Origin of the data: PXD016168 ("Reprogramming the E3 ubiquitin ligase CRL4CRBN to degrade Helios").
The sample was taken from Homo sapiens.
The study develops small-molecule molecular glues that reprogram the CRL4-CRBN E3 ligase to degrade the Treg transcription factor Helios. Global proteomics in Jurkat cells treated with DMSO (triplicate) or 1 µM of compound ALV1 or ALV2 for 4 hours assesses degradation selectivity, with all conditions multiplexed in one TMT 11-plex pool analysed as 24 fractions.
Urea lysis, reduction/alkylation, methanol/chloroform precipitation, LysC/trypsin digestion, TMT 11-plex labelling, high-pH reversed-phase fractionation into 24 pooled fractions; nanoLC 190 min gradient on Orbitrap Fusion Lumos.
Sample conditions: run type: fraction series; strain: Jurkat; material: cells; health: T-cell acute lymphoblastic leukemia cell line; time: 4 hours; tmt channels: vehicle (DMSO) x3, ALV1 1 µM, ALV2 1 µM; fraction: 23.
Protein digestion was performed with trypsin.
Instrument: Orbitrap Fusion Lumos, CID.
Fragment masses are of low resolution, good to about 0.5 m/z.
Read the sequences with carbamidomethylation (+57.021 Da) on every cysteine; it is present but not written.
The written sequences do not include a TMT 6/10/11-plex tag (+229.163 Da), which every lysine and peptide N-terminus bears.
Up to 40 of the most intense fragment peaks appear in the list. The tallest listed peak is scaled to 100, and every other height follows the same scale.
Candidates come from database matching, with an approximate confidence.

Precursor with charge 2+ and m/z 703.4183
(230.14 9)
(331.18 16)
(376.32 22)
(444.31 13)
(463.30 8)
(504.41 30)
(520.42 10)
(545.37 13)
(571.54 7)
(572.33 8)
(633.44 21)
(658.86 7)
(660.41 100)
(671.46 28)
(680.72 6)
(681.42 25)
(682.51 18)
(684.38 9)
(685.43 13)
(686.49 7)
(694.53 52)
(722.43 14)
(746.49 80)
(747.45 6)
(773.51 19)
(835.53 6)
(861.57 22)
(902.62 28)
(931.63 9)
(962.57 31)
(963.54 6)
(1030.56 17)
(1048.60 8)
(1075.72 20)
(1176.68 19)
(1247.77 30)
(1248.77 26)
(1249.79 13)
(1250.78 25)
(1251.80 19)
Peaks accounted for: 376.32: y1; 504.41: y2; 633.44: y3; 746.49: y4; 861.57: y5; 962.57: y6; 1075.72: y7; 331.18: b1; 444.31: b2; 545.37: b3; 660.41: b4; 773.51: b5; 902.62: b6; 1030.56: b7; 694.53: precursor-H2O²⁺; 747.45: y4 isotope; 963.54: y6 isotope
Call: TLTDIEQK
How sure: 99%
Mods: only the fixed ones
Elemental formula: C56[13C]8H110N12[15N]2O20
Precursor error: -0.7 ppm
Explained intensity: 61%
Backbone bonds with an ion: 7 of 7
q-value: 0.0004
Taxon: Homo sapiens
Neutral mass: 1404.822 Da
Residues the ladder does not order: none